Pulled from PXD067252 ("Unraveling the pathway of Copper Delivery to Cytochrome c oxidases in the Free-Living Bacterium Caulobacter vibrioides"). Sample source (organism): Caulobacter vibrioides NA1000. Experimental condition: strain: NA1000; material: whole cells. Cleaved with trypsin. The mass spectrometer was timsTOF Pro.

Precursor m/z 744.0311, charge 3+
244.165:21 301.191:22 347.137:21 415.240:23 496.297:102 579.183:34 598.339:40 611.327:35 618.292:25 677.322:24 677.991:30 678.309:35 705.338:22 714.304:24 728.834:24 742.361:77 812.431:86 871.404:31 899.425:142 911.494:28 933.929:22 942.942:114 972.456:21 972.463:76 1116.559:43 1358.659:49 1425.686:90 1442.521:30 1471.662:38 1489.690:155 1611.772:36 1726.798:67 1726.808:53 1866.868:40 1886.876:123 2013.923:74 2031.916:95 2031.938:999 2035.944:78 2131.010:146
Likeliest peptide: VVFSADRPPSAMTEMDAHLR, probability 0.99
Mods: none; Molecular formula: C95H152N28O30S2; Theoretical neutral mass: 2229.0671 Da; Precursor mass error: +2.0 ppm; Matched intensity: 60%; Cleavages seen: 11 of 19; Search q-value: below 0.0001; Taxon: Caulobacter vibrioides; Observed mass: 2229.071 Da; Order not shown by the fragments: R7-M12, A17-R20
Interpreted peaks:
  415.24 b4-H2O
  496.30 y4
  611.33 y5
  742.36 y6
  871.40 y7
  899.43 y16++
  933.93 y17-H2O++
  942.94 y17++
  972.46 y8
  1611.77 y14
  1726.80 y15
  1866.87 y17-H2O
  2013.92 y18-H2O
  2031.94 y18
  2131.01 y19